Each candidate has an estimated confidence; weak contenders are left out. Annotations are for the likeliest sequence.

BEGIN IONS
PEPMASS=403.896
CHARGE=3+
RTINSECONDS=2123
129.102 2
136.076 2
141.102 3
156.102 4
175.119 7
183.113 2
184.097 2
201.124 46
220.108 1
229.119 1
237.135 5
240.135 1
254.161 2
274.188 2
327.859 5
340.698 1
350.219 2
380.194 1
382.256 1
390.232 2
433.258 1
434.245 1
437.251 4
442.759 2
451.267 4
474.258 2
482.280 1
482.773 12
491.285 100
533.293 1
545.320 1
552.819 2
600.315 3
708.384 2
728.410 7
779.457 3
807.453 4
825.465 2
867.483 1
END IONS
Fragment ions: Imm-Y (136.08), y1 (175.12), a2 (201.12), b2 (229.12), internal PR (254.16), y2 (274.19), y7³⁺ (327.86), internal PRK (382.26), y6-NH3²⁺ (434.25), y3 (437.25), y6²⁺ (442.76), y7-NH3²⁺ (482.77), y7²⁺ (491.29), internal PRKY (545.32), y4 (600.32), internal PRKYY (708.38), y5 (728.41), internal PRKYYV (807.45), y6-NH3 (867.48)
Ranking:
- DIPRKYYVR 99%
Chemical formula: C56H88N16O14; Share of listed intensity explained: 83%; Backbone bonds with an ion: 7 of 8; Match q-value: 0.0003; Source protein: SEC14-like protein 2 (SEC14L2, O76054); Residues: 263-271; Neutral mass: 1208.666 Da; Order taken from the database: D1-I2

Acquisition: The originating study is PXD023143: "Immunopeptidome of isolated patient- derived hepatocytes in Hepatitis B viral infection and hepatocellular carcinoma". The specimen is from Homo sapiens. Recorded for this sample: extract: HLA-I bound peptides (immunoprecipitation). Protease digestion: not performed. MS instrument: Orbitrap Fusion Lumos | fragmentation: HCD.